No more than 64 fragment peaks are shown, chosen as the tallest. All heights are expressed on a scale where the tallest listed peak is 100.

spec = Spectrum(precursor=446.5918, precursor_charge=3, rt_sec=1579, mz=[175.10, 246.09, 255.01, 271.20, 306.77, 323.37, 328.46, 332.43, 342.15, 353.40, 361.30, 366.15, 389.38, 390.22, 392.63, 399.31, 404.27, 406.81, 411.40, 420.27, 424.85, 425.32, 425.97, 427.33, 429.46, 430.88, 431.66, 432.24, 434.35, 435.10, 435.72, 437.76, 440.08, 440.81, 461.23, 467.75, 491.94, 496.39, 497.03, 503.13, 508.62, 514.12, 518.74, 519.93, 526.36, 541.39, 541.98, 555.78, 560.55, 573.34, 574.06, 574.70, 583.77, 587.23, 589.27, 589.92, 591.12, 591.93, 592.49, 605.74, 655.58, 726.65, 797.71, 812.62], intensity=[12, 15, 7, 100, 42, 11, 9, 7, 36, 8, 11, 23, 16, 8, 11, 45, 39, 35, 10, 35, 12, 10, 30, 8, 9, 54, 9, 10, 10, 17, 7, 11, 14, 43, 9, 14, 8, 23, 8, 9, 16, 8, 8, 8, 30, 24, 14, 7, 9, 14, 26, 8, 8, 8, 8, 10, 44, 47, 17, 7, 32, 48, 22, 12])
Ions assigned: y1 at 175.10; b2^2 or y2-NH3 at 271.20; b3^2 at 306.77; y5^2 at 328.46; b4^2 at 342.15; y3 at 389.38; y7^2 at 399.31; b1 at 404.27; b5^2 at 406.81; precursor-H2O^3 at 440.81; y8^2 at 467.75; y4 at 526.36; b2 at 541.39; y5 at 655.58; y6 at 726.65; y7 at 797.71; b5 at 812.62
Peptide: [TMTpro]-VHAAEHTLR [firm, 99%]
Modifications: a TMTpro tag on the N-terminus
Chemical formula: C52[13C]7H97N17[15N]2O16
Calculated mass: 1336.7536 Da
Error: -0.0 ppm
Matched intensity: 45%
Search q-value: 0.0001
From protein: Ubiquitin-like modifier-activating enzyme 5 (Uba5, Q8VE47)
Protein positions: 126-134
Species: Mus musculus
Order taken from the database: T7-L8

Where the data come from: Sample: Mus musculus. Recorded for this sample: material: retina; mixed conditions: nine mouse strains at 4, 12 and 18 months, both sexes, plus pooled carrier channel. Proteolytic enzyme: trypsin. For these measurements the instrument was Orbitrap Eclipse and fragmentation was done by CID. Expect fragment mass errors of up to 0.5 m/z.